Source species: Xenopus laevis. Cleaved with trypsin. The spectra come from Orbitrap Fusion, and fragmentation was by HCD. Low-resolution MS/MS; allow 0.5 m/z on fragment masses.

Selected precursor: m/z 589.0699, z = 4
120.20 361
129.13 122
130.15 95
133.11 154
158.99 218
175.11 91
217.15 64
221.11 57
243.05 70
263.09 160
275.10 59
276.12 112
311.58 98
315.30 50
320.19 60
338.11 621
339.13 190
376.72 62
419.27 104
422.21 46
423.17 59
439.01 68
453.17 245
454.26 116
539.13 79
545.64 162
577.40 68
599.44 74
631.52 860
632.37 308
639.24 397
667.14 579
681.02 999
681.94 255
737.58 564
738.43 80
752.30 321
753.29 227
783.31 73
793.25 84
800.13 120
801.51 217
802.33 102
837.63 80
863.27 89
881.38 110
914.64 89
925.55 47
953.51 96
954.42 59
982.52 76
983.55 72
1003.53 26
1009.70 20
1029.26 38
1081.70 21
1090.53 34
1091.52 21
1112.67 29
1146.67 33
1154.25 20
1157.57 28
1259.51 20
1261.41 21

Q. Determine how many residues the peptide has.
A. It has 19 residues.

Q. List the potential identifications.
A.
1. RPWVLTSLHNGVIQLWDYR - 0.99

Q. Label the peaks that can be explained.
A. b12++ at 681.02, b11++ at 631.52, y2 at 338.11, b13++ at 737.58, y4 at 639.24, y5 at 752.30, y3 at 453.17, imm W at 158.99, b14++ at 801.51, b9++ at 545.64, a1 at 129.13, b8 at 953.51, y1 at 175.11, y6-NH3 at 863.27, b4 at 539.13, y5++ at 376.72, b3-NH3 at 423.17, b8 13C at 954.42, a8 at 925.55, b3-H2O at 422.21

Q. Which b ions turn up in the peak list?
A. b4, b8, b9, b11, b12, b13 and b14.

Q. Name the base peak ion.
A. It is b12++ at m/z 681.02: the first 12 residues (RPWVLTSLHNGV), charge 2+.